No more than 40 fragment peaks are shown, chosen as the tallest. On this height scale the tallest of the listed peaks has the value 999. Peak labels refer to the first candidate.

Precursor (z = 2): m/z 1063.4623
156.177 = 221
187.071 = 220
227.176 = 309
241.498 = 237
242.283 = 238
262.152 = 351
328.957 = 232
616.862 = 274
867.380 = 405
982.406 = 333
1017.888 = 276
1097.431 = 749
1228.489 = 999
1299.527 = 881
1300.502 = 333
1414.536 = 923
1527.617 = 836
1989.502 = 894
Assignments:
262.152	y2
867.380	y8
982.406	y9
1097.431	y10
1228.489	y11
1299.527	y12
1414.536	y13
1527.617	y14
227.176	b2
187.071	internal EG
Potential peptides:
1. LLEGGEIDAMDDSSQTSDSR, probability 0.90
Mods: none
Elemental formula: C83H136N24O39S
Calculated mass: 2124.9117 Da
Bond coverage: 9 of 19
Source protein: ATP-dependent helicase brm (LOC113492515, A0A7E5VBY5)
Residues: 722-741
Protein's organism: Trichoplusia ni
Order not fixed by the main ion series: E3-E6, S13-D18, S19-R20

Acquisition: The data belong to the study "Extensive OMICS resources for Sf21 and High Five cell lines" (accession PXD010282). The study covers Spodoptera frugiperda and Trichoplusia ni. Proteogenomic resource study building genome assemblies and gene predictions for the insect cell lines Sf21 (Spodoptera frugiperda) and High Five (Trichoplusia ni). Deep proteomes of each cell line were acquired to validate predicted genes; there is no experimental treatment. The sample: strain: High Five; material: cells; extract: tryptic peptides, high pH reversed-phase prefractionated; method: MaxQuant Andromeda peak list, HCD FTMS. The sample was digested using trypsin. Processing: isotope clusters collapsed and converted to charge 1; other peaks left as measured.